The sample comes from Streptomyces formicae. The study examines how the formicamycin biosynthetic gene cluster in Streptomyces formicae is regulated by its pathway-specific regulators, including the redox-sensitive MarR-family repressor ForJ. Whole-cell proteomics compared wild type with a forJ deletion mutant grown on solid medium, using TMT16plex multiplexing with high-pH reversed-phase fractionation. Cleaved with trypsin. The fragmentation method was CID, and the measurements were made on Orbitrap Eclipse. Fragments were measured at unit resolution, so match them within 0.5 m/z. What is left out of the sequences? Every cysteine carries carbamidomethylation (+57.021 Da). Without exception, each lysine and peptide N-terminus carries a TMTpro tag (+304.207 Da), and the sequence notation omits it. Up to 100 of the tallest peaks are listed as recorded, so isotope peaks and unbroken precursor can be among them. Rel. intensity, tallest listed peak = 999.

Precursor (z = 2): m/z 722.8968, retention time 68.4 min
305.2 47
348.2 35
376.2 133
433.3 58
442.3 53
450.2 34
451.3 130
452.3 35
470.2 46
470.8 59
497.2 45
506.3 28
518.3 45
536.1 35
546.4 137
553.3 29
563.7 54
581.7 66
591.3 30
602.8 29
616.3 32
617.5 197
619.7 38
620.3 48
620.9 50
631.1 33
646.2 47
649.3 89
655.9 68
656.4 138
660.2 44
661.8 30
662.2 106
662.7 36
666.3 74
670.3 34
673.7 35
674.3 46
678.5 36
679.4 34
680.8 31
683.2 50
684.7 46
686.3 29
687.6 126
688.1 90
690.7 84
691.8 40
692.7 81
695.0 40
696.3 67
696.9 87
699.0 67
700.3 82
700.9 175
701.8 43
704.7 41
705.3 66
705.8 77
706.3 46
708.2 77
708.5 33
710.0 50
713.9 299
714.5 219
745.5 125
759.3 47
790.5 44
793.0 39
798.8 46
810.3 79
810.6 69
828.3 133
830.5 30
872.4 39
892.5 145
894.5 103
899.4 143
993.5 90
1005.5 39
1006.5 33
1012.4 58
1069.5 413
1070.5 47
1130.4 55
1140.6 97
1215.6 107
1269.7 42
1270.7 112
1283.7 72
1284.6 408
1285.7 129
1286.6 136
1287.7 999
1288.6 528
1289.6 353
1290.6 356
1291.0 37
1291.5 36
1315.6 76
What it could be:
- AGLAGAFTYNR [secure]
PTMs: only the fixed ones | Chemical formula: C59[13C]7H102N16[15N]2O18 | Calculated monoisotopic mass: 1443.7795 Da | Bonds covered: 8 of 10 | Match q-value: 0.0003 | Protein match: Lipoprotein (KY5_2379c, A0A291Q7E1) | Position in protein: 92-102 | Organism: Streptomyces formicae
Assignments: 348.2 [a(1)]; 376.2 [b(1)]; 433.3 [b(2)]; 518.3 [a(3)]; 546.4 [b(3)]; 553.3 [y(4)]; 617.5 [b(4)]; 656.4 [b(5)-18]; 700.3 [y(5)]; 713.9 [precursor-18^2]; 745.5 [b(6)]; 828.3 [y(7)]; 892.5 [b(7)]; 899.4 [y(8)]; 993.5 [b(8)]; 1069.5 [y(10)]; 1070.5 [y(10) M+1]; 1270.7 [b(10)]